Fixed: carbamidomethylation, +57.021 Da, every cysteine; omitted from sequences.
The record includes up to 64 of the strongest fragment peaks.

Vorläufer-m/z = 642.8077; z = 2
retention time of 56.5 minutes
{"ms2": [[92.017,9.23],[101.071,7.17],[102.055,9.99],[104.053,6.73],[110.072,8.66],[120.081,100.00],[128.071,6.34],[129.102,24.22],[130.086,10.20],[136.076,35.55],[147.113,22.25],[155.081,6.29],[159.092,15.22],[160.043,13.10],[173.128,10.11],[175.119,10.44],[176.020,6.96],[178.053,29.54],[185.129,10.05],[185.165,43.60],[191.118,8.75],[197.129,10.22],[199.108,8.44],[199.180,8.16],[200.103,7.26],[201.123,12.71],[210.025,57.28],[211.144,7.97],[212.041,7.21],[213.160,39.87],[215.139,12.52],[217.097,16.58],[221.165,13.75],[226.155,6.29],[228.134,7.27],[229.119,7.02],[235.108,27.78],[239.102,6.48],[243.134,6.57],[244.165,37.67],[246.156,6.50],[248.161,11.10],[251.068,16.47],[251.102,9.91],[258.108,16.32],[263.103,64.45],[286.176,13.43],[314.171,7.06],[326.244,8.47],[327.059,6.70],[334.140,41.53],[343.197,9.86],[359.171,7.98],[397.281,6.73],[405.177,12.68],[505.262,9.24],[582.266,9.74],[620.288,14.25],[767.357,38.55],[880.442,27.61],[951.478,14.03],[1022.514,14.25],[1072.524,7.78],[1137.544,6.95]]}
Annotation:
mz,ion
147.113,y1
248.161,y2
505.262,y4
620.288,y5
767.357,y6
880.442,y7
951.478,y8
1022.514,y9
1137.544,y10
263.103,b2
334.140,b3
405.177,b4
129.102,y1-18
130.086,y1-17
235.108,a2
258.108,int DAA
101.071,Imm-Q
102.055,Imm-E
120.081,Imm-F
Leading candidate: FDAALFDQETK
How sure: confident
Lower-ranked matches: none close
Modifications: none
Formula: C58H85N13O20
Precursor mass error: -2.0 ppm
Share of listed intensity explained: 44%
Cleavages seen: 9 of 10
Residues the ladder does not order: Q8-E9

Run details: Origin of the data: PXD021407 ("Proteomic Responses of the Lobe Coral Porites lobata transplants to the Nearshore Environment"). The sample under study is from Porites lobata. Conditions of this sample: material: coral fragment; extract: host S9 post-mitochondrial protein fraction, tryptic digest. Digestion enzyme: trypsin. Spectra from Q Exactive, fragmentation method HCD.